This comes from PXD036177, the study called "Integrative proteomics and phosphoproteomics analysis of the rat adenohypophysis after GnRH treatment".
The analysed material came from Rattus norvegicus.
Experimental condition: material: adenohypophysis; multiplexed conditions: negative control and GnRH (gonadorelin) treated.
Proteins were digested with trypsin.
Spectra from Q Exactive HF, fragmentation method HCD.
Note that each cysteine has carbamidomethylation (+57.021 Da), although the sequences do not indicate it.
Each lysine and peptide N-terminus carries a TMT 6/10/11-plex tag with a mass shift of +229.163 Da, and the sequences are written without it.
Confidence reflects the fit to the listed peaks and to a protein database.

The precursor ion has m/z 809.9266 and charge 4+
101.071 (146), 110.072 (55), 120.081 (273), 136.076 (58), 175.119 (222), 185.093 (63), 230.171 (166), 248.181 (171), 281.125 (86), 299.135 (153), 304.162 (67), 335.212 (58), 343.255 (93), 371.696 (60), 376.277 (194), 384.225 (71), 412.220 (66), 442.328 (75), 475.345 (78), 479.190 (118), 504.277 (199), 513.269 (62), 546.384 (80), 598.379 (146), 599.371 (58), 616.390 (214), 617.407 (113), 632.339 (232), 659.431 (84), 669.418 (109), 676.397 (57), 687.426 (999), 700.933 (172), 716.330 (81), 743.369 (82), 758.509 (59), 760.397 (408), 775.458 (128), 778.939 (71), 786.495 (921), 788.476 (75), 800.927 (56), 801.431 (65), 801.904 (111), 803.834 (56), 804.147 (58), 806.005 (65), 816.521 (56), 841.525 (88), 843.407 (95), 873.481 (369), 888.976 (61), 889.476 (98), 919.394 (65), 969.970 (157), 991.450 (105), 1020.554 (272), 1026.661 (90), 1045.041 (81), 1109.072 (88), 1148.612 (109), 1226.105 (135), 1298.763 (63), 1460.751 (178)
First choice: LVSSAVPSNITPHEDPSQQFLQQSLER
Chance of being right: 0.99
Modified residues: only the fixed ones
Calculated mass: 3235.6676 Da
Share of listed intensity explained: 73%
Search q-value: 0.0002
Order taken from the database: P7-T11, P12-D15, P16-Q18, S24-L25
Annotated peaks: 101.071 Q immonium, 110.072 H immonium, 120.081 F immonium, 175.119 y1, 185.093 internal-PS, 230.171 cleaved tag, 281.125 internal-PSN-H2O, 299.135 internal-PSN, 304.162 y2, 343.255 b1, 371.696 y6-H2O^2, 412.220 internal-PSNI, 442.328 b2, 479.190 internal-PHED, 504.277 y4, 513.269 internal-PSNIT, 598.379 b4-H2O, 616.390 b4, 632.339 y5, 659.431 a5, 669.418 b5-H2O, 687.426 b5, 743.369 y6-NH3, 760.397 y6, 786.495 b6, 873.481 y7, 888.976 b15^2, 889.476 b15^2 isotope, 969.970 y16^2, 1020.554 y8, 1045.041 b18^2, 1109.072 b19^2, 1148.612 y9, 1226.105 y21^2, 1298.763 b11, 1460.751 y12